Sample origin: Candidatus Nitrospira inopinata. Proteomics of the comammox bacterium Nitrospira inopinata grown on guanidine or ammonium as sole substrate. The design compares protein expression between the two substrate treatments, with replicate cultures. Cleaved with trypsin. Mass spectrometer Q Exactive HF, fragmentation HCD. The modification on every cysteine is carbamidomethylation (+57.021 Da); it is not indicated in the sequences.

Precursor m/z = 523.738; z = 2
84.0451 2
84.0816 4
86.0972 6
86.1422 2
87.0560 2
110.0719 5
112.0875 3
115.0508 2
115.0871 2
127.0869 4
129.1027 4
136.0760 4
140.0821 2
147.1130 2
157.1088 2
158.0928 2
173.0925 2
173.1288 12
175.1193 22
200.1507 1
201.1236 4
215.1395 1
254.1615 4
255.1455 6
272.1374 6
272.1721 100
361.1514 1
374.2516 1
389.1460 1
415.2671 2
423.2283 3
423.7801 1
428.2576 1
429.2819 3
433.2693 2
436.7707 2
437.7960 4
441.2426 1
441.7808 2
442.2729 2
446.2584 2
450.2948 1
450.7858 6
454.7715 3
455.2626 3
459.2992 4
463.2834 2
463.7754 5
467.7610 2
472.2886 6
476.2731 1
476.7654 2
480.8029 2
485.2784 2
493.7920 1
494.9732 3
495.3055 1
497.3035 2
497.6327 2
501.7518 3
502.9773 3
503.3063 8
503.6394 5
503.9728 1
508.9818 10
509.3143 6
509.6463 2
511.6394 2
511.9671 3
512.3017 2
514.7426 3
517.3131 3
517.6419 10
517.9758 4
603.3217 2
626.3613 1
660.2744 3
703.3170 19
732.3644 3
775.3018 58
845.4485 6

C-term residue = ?
Arginine, symbol R.

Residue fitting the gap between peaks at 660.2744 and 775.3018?
Observed difference: 115.0274. Matching residue: aspartate (D). Residue mass: 115.0269.

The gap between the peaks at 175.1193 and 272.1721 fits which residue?
The difference is 97.0528, which corresponds to proline (P), residue mass 97.0528.

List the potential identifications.
[Gln->pyro-Glu]-QNYDRDPR (0.85); alternatively something unlisted (0.15)

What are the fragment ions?
a1 at 84.0451, N immonium at 87.0560, R-NH3 immonium at 112.0875, Y immonium at 136.0760, y1-H2O at 157.1088, y1-NH3 at 158.0928, y1 at 175.1193, y2-H2O at 254.1615, y2-NH3 at 255.1455, DR internal at 272.1374, y2 at 272.1721, a3 at 361.1514, b3 at 389.1460, b5 at 660.2744, b6 at 775.3018

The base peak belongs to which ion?
m/z 272.1721 represents y2, namely the last 2 residues (PR), charge 1+.

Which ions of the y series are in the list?
y1 and y2.

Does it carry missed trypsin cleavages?
1 left uncut: after R5.